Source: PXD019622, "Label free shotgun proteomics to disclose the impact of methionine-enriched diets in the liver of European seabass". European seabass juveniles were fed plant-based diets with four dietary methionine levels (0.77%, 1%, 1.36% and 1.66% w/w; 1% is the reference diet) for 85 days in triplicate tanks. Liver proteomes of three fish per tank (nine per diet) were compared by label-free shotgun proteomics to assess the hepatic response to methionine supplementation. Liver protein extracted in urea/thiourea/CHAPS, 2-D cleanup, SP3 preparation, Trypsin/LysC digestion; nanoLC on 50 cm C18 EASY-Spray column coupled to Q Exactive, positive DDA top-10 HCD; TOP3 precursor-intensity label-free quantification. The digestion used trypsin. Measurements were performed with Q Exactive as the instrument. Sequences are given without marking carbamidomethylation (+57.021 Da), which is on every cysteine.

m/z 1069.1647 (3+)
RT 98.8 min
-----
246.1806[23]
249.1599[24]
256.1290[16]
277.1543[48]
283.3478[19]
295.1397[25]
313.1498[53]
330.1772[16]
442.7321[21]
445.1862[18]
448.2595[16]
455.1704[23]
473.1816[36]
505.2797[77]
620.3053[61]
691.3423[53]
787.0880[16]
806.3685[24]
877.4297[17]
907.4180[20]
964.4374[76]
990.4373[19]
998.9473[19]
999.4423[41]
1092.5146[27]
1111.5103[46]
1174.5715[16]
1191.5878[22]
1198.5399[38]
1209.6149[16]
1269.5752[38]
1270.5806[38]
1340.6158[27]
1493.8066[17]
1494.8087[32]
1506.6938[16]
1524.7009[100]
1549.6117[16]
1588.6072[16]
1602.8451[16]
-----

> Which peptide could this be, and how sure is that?
IYISETSTNTVPNTCPSAASFGTDAN[Deamidated]GMAVK
Conf.: very high

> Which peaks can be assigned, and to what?
1524.70 y16, 505.28 y5, 964.44 y10, 620.31 y6, 313.15 int. PNT, 691.34 y7, 277.15 b2, 1111.51 y11, 999.44 y20++ isotope, 1198.54 y12, 1269.58 y13, 1270.58 y13 isotope, 473.18 int. PNTC, 1092.51 b10-H2O, 1340.62 y14, 295.14 int. PNT-H2O, 249.16 a2, 806.37 y8, 246.18 y2, 1191.59 b11-H2O, 907.42 y9, 998.95 y20++, 990.44 y20-NH3++, 877.43 b8-H2O, 448.26 y4, 256.13 int. PSA, 1506.69 y16-H2O

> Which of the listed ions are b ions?
b2.

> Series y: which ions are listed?
y2, y4, y5, y6, y7, y8, y9, y10, y11, y12, y13, y14, y16 and y20.